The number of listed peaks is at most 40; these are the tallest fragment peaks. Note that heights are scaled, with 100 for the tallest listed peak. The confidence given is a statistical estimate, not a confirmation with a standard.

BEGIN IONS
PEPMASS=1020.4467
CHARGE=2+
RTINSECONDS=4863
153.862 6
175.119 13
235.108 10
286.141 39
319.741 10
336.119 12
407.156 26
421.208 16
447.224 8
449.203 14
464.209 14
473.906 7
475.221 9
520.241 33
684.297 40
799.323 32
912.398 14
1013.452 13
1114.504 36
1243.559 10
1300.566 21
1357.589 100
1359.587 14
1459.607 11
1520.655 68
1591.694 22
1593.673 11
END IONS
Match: LGDYAYGGETTIDGYSSDR - 99%
PTMs: none; Elemental formula: C87H126N22O35; Monoisotopic mass: 2038.8756 Da; Matched intensity: 88%; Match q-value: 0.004; From protein: 5'-3' exoribonuclease 1 (XRN1, P22147); Location: 932-950; Neutral mass: 2038.879 Da; Stretches of unproven order: L1-D3, G14-Y15, S16-D18
Peak annotations:
* 175.119 = y1
* 464.209 = y4
* 684.297 = y6
* 799.323 = y7
* 912.398 = y8
* 1013.452 = y9
* 1114.504 = y10
* 1243.559 = y11
* 1300.566 = y12
* 1357.589 = y13
* 1520.655 = y14
* 1591.694 = y15
* 286.141 = b3
* 449.203 = b4
* 520.241 = b5
* 421.208 = a4
* 235.108 = int. YA
* 336.119 = int. GDY
* 407.156 = int. GDYA

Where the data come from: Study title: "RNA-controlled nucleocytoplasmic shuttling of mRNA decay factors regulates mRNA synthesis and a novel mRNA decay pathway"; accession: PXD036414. Sample: Saccharomyces cerevisiae. The sample: treatment: anti-FLAG pull-down (bait Xrn1-FLAG); extract: SDS-PAGE in-gel tryptic digest. Proteolysis was carried out with trypsin. For these measurements the instrument was Q Exactive and fragmentation was done by HCD.